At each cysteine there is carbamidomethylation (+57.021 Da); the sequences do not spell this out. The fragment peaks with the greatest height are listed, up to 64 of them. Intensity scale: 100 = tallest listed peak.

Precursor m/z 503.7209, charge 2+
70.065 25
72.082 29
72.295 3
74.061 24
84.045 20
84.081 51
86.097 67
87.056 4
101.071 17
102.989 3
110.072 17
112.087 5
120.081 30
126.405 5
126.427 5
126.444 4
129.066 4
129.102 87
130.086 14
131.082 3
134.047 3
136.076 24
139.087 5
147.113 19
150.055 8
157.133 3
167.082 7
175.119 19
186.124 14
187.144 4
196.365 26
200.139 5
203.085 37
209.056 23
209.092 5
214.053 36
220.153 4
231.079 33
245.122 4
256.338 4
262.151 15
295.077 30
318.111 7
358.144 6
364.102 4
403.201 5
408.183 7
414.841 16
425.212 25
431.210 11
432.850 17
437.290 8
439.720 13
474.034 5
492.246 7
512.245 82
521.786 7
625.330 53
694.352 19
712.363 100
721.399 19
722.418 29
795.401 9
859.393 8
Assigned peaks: 175.119 y1 +R, 262.151 y2 +S, 425.212 y3 +Y, 512.245 y4 +S, 625.330 y5 +L, 712.363 y6 +S, 859.393 y7 +M(ox), 295.077 b2 +M(ox)M(ox), 245.122 y2-NH3, 408.183 y3-NH3, 694.352 y6-H2O, 795.401 y7-CH4SO, 231.079 b2-CH4SO, 318.111 b3-CH4SO, 364.102 b3-H2O, 86.097 L/I immonium, 112.087 R-NH3 immonium, 136.076 Y immonium
Top hit: M(ox)M(ox)SLSYSR
Confidence: 0.99
Alternative assignments: none close
PTMs: oxidation on M1 and oxidation on M2 | Elemental formula: C40H67N11O15S2 | Calculated monoisotopic mass: 1005.4260 Da | Matched intensity: 42% | Bond coverage: 7 of 7 | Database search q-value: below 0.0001 | Protein: PCI domain-containing protein (SMACR_03664, A0A8S9A1V5) | Species: Sordaria macrospora | Measured neutral mass: 1005.427 Da | Order not fixed by the main ion series: none

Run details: Organism: Sordaria macrospora. Sample conditions: strain: R19027 (wild type); genotype: wild type; genome: PRJNA391581; material: mycelium; time: 7 days; medium: BMM liquid medium; method: trypsin digestion, pH 8. Protein cleavage by trypsin.